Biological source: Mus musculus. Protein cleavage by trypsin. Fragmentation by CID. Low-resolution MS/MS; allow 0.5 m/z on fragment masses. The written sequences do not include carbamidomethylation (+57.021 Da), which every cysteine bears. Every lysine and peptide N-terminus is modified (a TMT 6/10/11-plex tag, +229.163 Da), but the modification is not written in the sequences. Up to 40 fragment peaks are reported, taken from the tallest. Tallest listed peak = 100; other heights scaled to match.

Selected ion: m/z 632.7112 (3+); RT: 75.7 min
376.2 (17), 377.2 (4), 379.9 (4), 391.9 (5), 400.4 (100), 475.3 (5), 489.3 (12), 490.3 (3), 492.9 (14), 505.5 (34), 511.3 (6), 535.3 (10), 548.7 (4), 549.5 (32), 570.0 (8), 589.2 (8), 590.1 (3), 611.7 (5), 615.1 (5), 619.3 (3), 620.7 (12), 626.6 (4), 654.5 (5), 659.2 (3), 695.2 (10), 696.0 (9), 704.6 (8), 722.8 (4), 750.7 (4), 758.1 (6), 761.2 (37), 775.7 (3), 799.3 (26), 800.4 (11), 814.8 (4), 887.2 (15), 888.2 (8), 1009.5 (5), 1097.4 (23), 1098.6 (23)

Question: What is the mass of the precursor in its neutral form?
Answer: 1895.112 Da, calculated as (m/z − 1.00728) × 3.

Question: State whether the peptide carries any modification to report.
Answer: No reportable modification.

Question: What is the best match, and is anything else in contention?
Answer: SGDGIVEPIPLNVK (0.99)

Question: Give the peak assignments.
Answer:
  376.2 y1
  475.3 y2
  589.2 y3
  799.3 y5
  400.4 y5(2+)
  1009.5 y7
  505.5 y7(2+)
  570.0 y8(2+)
  619.3 y9(2+)
  704.6 y11(2+)
  489.3 b3
  659.2 b5
  758.1 b6
  887.2 b7
  492.9 b8(2+)
  1097.4 b9
  549.5 b9(2+)
  761.2 b13(2+)
  695.2 y11-H2O(2+)
  626.6 precursor-H2O(3+)
  377.2 y1 M+1
  490.3 b3 M+1
  590.1 y3 M+1
  800.4 y5 M+1
  888.2 b7 M+1

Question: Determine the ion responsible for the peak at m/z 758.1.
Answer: The peak at m/z 758.1 is assigned to b6, which represents the first 6 residues (SGDGIV), charge 1+.

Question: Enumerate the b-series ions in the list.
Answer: b3, b5, b6, b7, b8, b9 and b13.

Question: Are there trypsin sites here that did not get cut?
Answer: No.

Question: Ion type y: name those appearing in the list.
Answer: y1, y2, y3, y5, y7, y8, y9 and y11.